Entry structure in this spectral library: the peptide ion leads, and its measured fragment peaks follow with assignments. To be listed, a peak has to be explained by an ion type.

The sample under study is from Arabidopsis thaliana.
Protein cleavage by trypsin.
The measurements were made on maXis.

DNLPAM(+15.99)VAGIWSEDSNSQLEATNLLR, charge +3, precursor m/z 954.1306
- 230.077 : 29 <b2>
- 288.203 : 16 <y2>
- 315.164 : 17 <a3>
- 316.133 : 13 <int(PAM(+15.99))>
- 343.160 : 11 <b3>
- 401.284 : 10 <y3>
- 511.255 : 12 <b5>
- 515.327 : 48 <y4>
- 594.290 : 11 <b6-CH4SO>
- 616.377 : 46 <y5>
- 640.285 : 8 <b6-H2O>
- 658.288 : 15 <b6>
- 673.351 : 9 <y12²⁺>
- 687.415 : 46 <y6>
- 740.319 : 10 <b7-NH3>
- 757.357 : 33 <b7>
- 786.883 : 9 <y14-NH3²⁺>
- 811.361 : 12 <b8-NH3>
- 816.455 : 100 <y7>
- 828.394 : 34 <b8>
- 838.906 : 19 <y15²⁺>
- 840.078 : 9 <y23³⁺>
- 885.410 : 12 <b9>
- 923.446 : 9 <y16-NH3²⁺>
- 929.546 : 47 <y8>
- 931.947 : 58 <y16²⁺>
- 981.469 : 8 <b10-NH3>
- 998.498 : 85 <b10>
- 1057.600 : 10 <y9>
- 1144.626 : 38 <y10>
- 1167.068 : 11 <y21-NH3²⁺>
- 1184.575 : 38 <b11>
- 1250.609 : 14 <y23-H2O²⁺>
- 1259.613 : 43 <y23²⁺>
- 1460.739 : 10 <y13>
Assignment confidence: near certain

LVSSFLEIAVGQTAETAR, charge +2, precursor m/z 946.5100
- 213.160 : 8 <b2>
- 347.200 : 6 <y3>
- 358.173 : 6 <int(GQTA)>
- 369.212 : 6 <b4-H2O>
- 476.247 : 10 <y4>
- 516.278 : 7 <b5-H2O>
- 547.283 : 10 <y5>
- 629.369 : 8 <b6-H2O>
- 647.373 : 12 <b6>
- 648.328 : 13 <y6>
- 758.397 : 6 <b7-H2O>
- 759.374 : 6 <y7-NH3>
- 776.386 : 9 <y7>
- 776.413 : 14 <b7>
- 833.413 : 100 <y8>
- 889.499 : 17 <b8>
- 915.438 : 6 <y9-NH3>
- 932.478 : 25 <y9>
- 960.540 : 18 <b9>
- 1003.516 : 40 <y10>
- 1116.594 : 25 <y11>
- 1245.646 : 15 <y12>
- 1358.731 : 16 <y13>
Assignment confidence: near certain

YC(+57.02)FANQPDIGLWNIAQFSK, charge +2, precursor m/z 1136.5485
- 324.101 : 26 <b2>
- 381.214 : 42 <y3>
- 461.217 : 14 <int(FANQ)>
- 471.169 : 11 <b3>
- 509.274 : 22 <y4>
- 542.209 : 19 <b4>
- 562.301 : 30 <y5-H2O>
- 563.278 : 12 <y5-NH3>
- 580.311 : 25 <y5>
- 639.227 : 15 <b5-NH3>
- 767.287 : 38 <b6-NH3>
- 784.308 : 98 <b6>
- 807.439 : 18 <y7>
- 975.497 : 20 <y8-H2O>
- 993.516 : 22 <y8>
- 1109.472 : 27 <b9>
- 1127.532 : 87 <precursor-H2O²⁺>
- 1163.629 : 41 <y10>
- 1488.779 : 100 <y13>
Assignment confidence: near certain